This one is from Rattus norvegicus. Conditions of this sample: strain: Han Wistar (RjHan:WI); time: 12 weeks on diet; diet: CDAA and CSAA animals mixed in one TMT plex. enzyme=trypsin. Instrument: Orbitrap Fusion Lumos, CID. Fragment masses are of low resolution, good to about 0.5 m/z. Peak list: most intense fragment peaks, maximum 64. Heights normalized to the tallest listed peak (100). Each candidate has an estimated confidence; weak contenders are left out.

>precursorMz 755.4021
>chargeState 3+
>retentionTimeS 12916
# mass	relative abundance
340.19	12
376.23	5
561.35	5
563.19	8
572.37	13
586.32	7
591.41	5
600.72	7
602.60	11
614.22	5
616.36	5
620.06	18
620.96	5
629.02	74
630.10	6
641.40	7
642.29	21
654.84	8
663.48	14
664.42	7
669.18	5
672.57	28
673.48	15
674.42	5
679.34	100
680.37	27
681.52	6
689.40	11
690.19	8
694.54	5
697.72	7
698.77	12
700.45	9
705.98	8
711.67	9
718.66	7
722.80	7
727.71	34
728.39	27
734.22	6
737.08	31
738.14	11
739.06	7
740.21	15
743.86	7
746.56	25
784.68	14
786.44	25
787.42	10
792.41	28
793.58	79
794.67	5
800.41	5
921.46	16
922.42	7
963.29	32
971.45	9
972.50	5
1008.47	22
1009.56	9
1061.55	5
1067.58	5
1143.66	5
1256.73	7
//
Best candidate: [TMT6plex]-INESIGQGDLSELPELHAL [very strong, 99%]
Elemental formula: C96[13C]4H163N24[15N]O34 | Calculated mass: 2263.1899 Da | Explained intensity: 67% | Protein: Peroxisomal acyl-coenzyme A oxidase 1 (Acox1, P07872) | Residues: 355-373 | Species: Rattus norvegicus | Observed mass: 2263.184 Da
Peak assignments:
340.19,y3 +HAL
679.34,y6 +PEL
792.41,y7 +L
921.46,y8 +E
1008.47,y9 +S
561.35,y10++ +L
711.67,y13++ +QGD
740.21,y14++ +G
586.32,b3 +[TMT6plex]-INE
786.44,b5 +SI
971.45,b7 +GQ
1143.66,b9 +GD
572.37,b9++
1256.73,b10 +L
629.02,b10++
672.57,b11++ +S
737.08,b12++ +E
793.58,b13++ +L
963.29,b16++ +PEL
620.06,b10-H2O++
663.48,b11-H2O++
727.71,b12-H2O++
680.37,y6 isotope
787.42,b5 isotope
922.42,y8 isotope
972.50,b7 isotope
1009.56,y9 isotope